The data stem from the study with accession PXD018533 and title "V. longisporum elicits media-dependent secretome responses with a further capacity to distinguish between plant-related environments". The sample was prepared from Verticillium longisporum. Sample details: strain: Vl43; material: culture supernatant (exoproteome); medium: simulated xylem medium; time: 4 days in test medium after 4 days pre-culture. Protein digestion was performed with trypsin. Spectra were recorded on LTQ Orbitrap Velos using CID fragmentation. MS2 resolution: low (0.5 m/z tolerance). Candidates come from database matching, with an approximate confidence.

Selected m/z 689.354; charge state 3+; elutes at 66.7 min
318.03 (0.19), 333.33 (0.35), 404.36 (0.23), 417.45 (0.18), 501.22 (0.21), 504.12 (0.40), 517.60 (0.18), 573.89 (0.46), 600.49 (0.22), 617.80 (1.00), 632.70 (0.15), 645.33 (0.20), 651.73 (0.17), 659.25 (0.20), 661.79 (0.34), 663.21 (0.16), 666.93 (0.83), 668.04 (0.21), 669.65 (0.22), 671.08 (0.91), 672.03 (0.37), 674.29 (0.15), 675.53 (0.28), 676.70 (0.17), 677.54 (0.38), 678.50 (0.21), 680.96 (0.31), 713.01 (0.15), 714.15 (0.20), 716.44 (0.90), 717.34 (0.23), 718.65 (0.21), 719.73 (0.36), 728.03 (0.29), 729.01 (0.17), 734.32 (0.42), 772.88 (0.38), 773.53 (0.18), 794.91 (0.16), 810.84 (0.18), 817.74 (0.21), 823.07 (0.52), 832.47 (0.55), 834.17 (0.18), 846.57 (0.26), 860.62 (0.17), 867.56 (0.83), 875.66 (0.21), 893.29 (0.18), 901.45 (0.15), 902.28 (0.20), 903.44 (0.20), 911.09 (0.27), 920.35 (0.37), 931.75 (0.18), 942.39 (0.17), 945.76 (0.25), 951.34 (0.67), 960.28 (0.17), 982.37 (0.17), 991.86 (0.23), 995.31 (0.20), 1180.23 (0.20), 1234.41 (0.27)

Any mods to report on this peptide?
The answer is no.

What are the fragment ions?
333.33 y3, 404.36 y4, 832.47 y8, 573.89 y11(2+), 666.93 y12(2+), 716.44 y13(2+), 772.88 y14(2+), 734.32 b6, 920.35 b7, 1234.41 b10, 617.80 b10(2+), 674.29 b11(2+), 867.56 b15(2+), 911.09 b16(2+), 823.07 b14-H2O(2+), 504.12 b4-H2O or b8(2+)

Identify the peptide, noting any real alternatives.
1. EDNYLVWSQVLDSIASVK 99%